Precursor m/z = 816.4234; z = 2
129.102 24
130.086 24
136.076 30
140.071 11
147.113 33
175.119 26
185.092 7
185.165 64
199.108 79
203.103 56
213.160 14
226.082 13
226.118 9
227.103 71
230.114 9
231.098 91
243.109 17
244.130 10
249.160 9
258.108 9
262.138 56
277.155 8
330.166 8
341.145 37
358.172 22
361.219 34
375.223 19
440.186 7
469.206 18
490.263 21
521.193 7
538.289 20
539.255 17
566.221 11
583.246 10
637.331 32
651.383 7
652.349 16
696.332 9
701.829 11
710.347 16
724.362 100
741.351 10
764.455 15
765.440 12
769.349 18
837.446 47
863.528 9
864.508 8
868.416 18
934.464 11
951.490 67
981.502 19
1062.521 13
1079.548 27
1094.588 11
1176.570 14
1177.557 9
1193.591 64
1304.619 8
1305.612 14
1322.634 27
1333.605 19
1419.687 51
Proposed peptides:
- VIPENQNLSFEVSR, 0.99
Calculated monoisotopic mass: 1630.8315 Da
Cleavages seen: 11 of 13
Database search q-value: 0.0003
Protein: Beta sliding clamp (dnaN, Q73R60)
Residues: 247-260
Species: Treponema denticola
Precursor neutral mass: 1630.832 Da
Order not shown by the fragments: V1-I2, V12-S13
Assigned peaks: {"175.119": "y_1", "185.165": "a_2", "199.108": "internal PE-CO", "213.160": "b_2", "227.103": "internal PE", "243.109": "internal NQ", "341.145": "internal PEN", "361.219": "y_3", "469.206": "internal PENQ", "490.263": "y_4", "583.246": "internal PENQN", "637.331": "y_5", "696.332": "internal PENQNL", "701.829": "y_12-NH3(2+)", "710.347": "y_12(2+)", "724.362": "y_6", "837.446": "y_7", "934.464": "y_8-NH3", "951.490": "y_8", "1062.521": "y_9-NH3", "1079.548": "y_9", "1176.570": "y_10-NH3", "1193.591": "y_10", "1304.619": "y_11-H2O", "1305.612": "y_11-NH3", "1322.634": "y_11", "1419.687": "y_12"}

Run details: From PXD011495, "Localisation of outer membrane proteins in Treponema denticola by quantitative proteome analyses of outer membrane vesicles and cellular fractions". Sample species: Treponema denticola ATCC 35405. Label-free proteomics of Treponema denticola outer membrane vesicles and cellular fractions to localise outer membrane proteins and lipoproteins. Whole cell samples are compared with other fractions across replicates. Sample conditions: strain: ATCC 35405. The sample was digested using trypsin. Which instrument? Q Exactive.